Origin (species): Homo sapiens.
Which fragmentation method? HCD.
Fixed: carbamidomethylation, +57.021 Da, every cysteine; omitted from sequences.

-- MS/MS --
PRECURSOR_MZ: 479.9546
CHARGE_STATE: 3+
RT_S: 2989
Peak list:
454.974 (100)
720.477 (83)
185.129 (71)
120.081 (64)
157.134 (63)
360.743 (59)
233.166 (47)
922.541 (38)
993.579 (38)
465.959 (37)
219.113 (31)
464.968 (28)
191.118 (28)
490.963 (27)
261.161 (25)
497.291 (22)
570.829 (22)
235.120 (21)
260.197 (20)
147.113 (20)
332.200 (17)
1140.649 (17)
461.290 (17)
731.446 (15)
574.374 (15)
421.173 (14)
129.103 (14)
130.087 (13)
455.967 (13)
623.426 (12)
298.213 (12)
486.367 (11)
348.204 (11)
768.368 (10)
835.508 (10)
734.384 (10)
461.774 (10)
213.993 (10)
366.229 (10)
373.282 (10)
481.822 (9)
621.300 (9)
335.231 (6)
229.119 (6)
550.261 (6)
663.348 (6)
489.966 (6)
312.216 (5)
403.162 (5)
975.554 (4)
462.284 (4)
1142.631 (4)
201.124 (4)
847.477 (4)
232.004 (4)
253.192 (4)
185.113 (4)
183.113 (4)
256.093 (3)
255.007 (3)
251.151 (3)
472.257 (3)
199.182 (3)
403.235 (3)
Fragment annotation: 120.081 is F immonium | 129.103 is y1-H2O | 130.087 is y1-NH3 | 147.113 is y1 | 157.134 is a2 | 185.129 is b2 | 191.118 is FA-CO internal | 219.113 is FA internal | 233.166 is IF-CO internal | 235.120 is PH internal | 251.151 is HI internal | 260.197 is y2 | 261.161 is IF internal | 298.213 is b3 | 312.216 is y5++ | 332.200 is AIF internal | 348.204 is PHI internal | 360.743 is y6++ | 373.282 is y3 | 403.235 is AIFA internal | 421.173 is FASD internal | 461.290 is PHII internal | 461.774 is y8++ | 486.367 is y4 | 497.291 is y9++ | 570.829 is y10++ | 574.374 is PHIII internal | 623.426 is y5 | 720.477 is y6 | 835.508 is y7 | 922.541 is y8 | 993.579 is y9 | 1140.649 is y10
Matches:
1. IAIFASDPHIIIK (confident, 99%)
Theoretical neutral mass: 1436.8391 Da | Bonds covered: 11 of 12 | Precursor neutral mass: 1436.842 Da